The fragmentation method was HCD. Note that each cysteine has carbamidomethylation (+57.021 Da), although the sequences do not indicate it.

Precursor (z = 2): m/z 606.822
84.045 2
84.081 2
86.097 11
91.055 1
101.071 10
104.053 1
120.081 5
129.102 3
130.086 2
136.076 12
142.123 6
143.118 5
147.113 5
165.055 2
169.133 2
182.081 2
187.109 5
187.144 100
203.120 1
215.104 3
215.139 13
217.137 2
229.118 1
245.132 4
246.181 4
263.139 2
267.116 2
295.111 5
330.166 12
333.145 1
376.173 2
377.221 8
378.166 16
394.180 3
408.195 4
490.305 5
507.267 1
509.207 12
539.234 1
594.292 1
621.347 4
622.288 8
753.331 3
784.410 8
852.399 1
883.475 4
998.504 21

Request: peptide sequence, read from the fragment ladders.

A neutral mass of 1211.629 Da follows from the precursor at m/z 606.822 with charge 2+.

Beginning at water plus a proton (19.018), read the y ions from the C-terminus:
y1 147.113: +128.095 = K
y2 246.181: +99.068 = V
y3 377.221: +131.040 = M
y4 490.305: +113.084 = L/I
y5 621.347: +131.042 = M
y6 784.410: +163.063 = Y
y7 883.475: +99.065 = V
y8 998.504: +115.029 = D
Gap between the last y ion and the whole peptide (MH+): 214.13 = perhaps L/I + T (order unknown)

Reading from the N-terminal end, the b series starts at a proton (1.007):
b2 215.139: +214.132 = perhaps L/I + T (order unknown)
b3 330.166: +115.027 = D

Putting the steps together: <214.132>DVYMLMVK. This is not a full sequence. Read L as L or I.

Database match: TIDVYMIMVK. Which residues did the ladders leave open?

214.132 = TI (calculated 214.132)
Calculated mass 1211.629 Da; observed 1211.629 Da.

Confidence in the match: firm, 99%
Peaks accounted for: 187.144 (a2), 998.504 (y8), 378.166 (int DVY), 215.139 (b2), 136.076 (Y immonium), 509.207 (int DVYM), 330.166 (b3), 86.097 (L/I immonium), 784.410 (y6), 377.221 (y3), 295.111 (int YM), 187.109 (int DV-CO), 147.113 (y1), 490.305 (y4), 883.475 (y7), 245.132 (int MI), 621.347 (y5), 408.195 (int YMI), 246.181 (y2), 215.104 (int DV), 129.102 (y1-H2O), 394.180 (int VYM), 84.081 (K-NH3 immonium), 267.116 (int YM-CO), 130.086 (y1-NH3), 263.139 (int VY), 376.173 (int MIM), 217.137 (int MI-CO), 539.234 (int YMIM), 229.118 (int ID), 104.053 (M immonium)